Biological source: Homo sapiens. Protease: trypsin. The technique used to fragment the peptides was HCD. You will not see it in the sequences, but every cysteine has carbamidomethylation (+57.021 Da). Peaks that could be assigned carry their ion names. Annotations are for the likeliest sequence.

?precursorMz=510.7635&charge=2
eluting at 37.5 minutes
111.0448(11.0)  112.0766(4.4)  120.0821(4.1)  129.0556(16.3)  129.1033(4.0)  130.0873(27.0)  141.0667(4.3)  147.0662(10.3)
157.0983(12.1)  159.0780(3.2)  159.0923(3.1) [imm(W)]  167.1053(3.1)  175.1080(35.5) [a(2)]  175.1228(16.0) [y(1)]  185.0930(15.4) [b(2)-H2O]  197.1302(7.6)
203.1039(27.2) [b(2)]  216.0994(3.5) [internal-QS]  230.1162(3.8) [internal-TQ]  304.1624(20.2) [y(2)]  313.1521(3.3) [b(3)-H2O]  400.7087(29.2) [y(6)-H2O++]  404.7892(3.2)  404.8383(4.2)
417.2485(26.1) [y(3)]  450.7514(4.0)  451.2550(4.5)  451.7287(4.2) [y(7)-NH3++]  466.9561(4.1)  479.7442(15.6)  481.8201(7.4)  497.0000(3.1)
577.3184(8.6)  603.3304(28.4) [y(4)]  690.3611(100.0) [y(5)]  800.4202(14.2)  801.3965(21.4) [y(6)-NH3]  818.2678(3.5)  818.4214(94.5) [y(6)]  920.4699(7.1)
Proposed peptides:
  TTQSWIER (0.99)
Modified residues: none | Elemental formula: C44H69N13O15 | Monoisotopic mass: 1019.5036 Da | Share of listed intensity explained: 70% | Precursor neutral mass: 1019.512 Da